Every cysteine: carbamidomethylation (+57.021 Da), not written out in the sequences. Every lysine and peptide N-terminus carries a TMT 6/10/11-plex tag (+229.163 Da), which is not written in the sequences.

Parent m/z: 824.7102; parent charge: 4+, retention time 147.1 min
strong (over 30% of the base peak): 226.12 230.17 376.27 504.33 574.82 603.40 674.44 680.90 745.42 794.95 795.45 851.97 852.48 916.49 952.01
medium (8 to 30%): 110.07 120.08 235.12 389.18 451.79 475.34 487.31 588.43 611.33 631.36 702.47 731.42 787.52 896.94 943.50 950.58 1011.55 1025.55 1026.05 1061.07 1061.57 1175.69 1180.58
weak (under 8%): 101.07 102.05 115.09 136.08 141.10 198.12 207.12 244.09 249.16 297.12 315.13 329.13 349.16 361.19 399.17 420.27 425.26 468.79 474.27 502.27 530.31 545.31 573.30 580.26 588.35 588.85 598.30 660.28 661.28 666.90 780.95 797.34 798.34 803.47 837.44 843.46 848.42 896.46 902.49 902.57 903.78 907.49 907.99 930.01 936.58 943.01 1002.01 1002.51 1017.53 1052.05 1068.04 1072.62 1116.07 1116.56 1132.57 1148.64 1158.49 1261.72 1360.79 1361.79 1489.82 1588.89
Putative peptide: SLKDMDLVEVNEAFAPQYLAVQK
P(correct): 0.99
Lower-ranked matches: -
Modifications: only the fixed ones
Molecular formula: C141[13C]12H246N31[15N]3O43S
Theoretical neutral mass: 3294.8142 Da
Error: -0.8 ppm
Share of listed intensity explained: 78%
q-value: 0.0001
From protein: Acetyl-CoA acyltransferase 2 (ACAA2, A0ABI7Y556)
Protein's organism: Felis catus
Observed mass: 3294.812 Da
Order not fixed by the main ion series: S1-D4, M5-D6, P16-Q17
Marked peaks: 376.27 = y1, 504.33 = y2, 603.40 = y3, 674.44 = y4, 787.52 = y5, 950.58 = y6, 1175.69 = y8, 588.35 = y8++, 902.57 = b4, 451.79 = b4++, 1148.64 = b6, 574.82 = b6++, 1261.72 = b7, 631.36 = b7++, 1360.79 = b8, 680.90 = b8++, 1489.82 = b9, 745.42 = b9++, 1588.89 = b10, 794.95 = b10++, 851.97 = b11++, 916.49 = b12++, 952.01 = b13++, 1025.55 = b14++, 1061.07 = b15++, 487.31 = y2-NH3, 843.46 = b11-NH3++, 907.49 = b12-H2O++, 907.99 = b12-NH3++, 943.01 = b13-H2O++, 943.50 = b13-NH3++, 198.12 = internal PQ-CO, 226.12 = internal PQ, 244.09 = internal NE, 297.12 = internal NEA-H2O, 315.13 = internal NEA, 389.18 = internal PQY, 502.27 = internal PQYL, 573.30 = internal PQYLA, 101.07 = immonium Q, 102.05 = immonium E, 120.08 = immonium F, 136.08 = immonium Y, 230.17 = intact tag, 588.85 = y8++ isotope, 795.45 = b10++ isotope, 852.48 = b11++ isotope, 1026.05 = b14++ isotope, 1061.57 = b15++ isotope, 1361.79 = b8 isotope

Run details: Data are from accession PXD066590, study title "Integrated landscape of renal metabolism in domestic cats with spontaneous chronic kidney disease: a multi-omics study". Sample: Felis catus. Experimental condition: material: kidney medulla. Digest: trypsin. The peptides were measured on Orbitrap Fusion Lumos.